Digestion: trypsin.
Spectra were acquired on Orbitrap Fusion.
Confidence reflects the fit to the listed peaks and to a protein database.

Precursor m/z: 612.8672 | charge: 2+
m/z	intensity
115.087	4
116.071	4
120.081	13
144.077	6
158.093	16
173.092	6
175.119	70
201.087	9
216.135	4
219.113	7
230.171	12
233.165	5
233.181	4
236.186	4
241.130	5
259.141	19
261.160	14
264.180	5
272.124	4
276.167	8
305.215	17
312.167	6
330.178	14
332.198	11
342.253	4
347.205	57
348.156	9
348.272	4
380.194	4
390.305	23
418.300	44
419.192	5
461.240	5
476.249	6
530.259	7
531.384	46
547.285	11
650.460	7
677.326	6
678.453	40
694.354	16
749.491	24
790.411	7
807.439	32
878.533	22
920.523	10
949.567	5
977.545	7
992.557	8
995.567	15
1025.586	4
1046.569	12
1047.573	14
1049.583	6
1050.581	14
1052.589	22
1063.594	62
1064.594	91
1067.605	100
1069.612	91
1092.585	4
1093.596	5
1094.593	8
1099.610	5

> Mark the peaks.
175.119 (y1 +R), 276.167 (y2 +T), 347.205 (y3 +A), 476.249 (y4 +E), 547.285 (y5 +A), 694.354 (y6 +F), 807.439 (y7 +L), 418.300 (b1 +(tmtpro)-I), 531.384 (b2 +L), 678.453 (b3 +F), 749.491 (b4 +A), 878.533 (b5 +E), 949.567 (b6 +A), 158.093 (y1-NH3), 259.141 (y2-NH3), 330.178 (y3-NH3), 530.259 (y5-NH3), 677.326 (y6-NH3), 790.411 (y7-NH3), 390.305 (a1), 650.460 (a3), 173.092 (int(AT)), 201.087 (int(AE)), 219.113 (int(FA)), 233.165 (int(LF-CO)), 261.160 (int(LF)), 272.124 (int(AEA)), 332.198 (int(LFA)), 348.156 (int(FAE)), 419.192 (int(FAEA)), 461.240 (int(LFAE)), 120.081 (imm. F), 305.215 (cleaved tag)

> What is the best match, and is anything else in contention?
{"(tmtpro)-ILFAEATR": "very high, 99%"}